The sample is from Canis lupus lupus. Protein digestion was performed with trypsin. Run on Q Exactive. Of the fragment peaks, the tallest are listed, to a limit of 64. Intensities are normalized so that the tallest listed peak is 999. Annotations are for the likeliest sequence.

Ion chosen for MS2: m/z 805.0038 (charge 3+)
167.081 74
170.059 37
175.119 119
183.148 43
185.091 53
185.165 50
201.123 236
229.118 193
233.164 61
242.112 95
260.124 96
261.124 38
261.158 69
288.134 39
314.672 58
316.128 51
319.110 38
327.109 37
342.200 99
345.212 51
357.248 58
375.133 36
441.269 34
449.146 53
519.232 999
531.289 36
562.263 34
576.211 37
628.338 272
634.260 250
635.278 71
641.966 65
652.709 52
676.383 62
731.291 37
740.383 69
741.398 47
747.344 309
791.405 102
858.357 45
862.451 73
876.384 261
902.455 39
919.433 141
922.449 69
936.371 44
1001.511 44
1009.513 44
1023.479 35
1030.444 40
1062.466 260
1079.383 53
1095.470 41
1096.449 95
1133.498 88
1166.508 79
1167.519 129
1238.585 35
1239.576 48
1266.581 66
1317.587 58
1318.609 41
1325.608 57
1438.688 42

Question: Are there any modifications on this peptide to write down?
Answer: Yes: carbamidomethylation on C9 and carbamidomethylation on C19.

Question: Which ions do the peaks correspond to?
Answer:
167.081 → internal PS-18
175.119 → y1
185.091 → internal PS
201.123 → internal ID-28
229.118 → internal ID
233.164 → a2
260.124 → y4^2
261.158 → b2
288.134 → internal WE-28
316.128 → internal WE
375.133 → internal ENM
519.232 → y4
634.260 → y5
635.278 → b5
747.344 → y6
876.384 → y7
936.371 → b8
1062.466 → y8
1079.383 → b9-17
1133.498 → y9
1317.587 → y11

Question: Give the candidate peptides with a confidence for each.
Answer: LFENMEGDC[Carbamidomethyl]PSAWEIDPSC[Carbamidomethyl]R (0.99)

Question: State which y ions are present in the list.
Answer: y1, y4, y5, y6, y7, y8, y9 and y11.

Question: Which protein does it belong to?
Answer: Transferrin receptor protein 1 (TFRC, Q9GLD3), residues 355 to 374 (not unique: other genes encoding it, 3).